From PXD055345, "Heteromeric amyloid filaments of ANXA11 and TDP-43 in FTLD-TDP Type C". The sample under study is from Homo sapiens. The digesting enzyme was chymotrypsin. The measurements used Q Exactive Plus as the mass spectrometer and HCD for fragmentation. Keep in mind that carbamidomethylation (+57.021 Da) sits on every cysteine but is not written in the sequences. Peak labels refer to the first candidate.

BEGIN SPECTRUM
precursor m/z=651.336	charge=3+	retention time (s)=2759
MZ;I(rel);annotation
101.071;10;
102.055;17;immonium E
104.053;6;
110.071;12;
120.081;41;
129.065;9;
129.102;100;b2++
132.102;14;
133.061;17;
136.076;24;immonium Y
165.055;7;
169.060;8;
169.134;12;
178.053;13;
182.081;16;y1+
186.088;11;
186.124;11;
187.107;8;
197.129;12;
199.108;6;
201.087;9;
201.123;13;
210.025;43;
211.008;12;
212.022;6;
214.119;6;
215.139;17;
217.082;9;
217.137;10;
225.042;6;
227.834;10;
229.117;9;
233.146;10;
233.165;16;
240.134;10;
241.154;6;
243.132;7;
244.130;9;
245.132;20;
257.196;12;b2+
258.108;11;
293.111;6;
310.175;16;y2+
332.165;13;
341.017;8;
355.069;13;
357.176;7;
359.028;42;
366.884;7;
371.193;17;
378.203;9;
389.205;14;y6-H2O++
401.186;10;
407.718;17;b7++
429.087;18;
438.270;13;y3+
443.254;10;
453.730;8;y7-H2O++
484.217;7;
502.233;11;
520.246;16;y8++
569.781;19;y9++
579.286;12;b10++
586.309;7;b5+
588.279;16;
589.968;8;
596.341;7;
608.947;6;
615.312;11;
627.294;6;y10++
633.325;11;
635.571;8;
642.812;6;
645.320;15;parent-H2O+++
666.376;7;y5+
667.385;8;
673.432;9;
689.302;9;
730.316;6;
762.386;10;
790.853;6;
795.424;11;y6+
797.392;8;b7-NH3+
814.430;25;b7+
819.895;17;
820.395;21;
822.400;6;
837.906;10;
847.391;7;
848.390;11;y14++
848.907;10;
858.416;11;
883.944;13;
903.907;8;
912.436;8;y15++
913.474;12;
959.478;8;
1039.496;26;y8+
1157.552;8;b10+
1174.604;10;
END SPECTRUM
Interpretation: KKEAELDVN[Deamidated]EELDKKY (95%)
Matched intensity: 32%; Cleavages seen: 11 of 15; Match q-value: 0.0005; Observed mass: 1950.986 Da; Order not fixed by the main ion series: E3-E5, N9-E10, L12-D13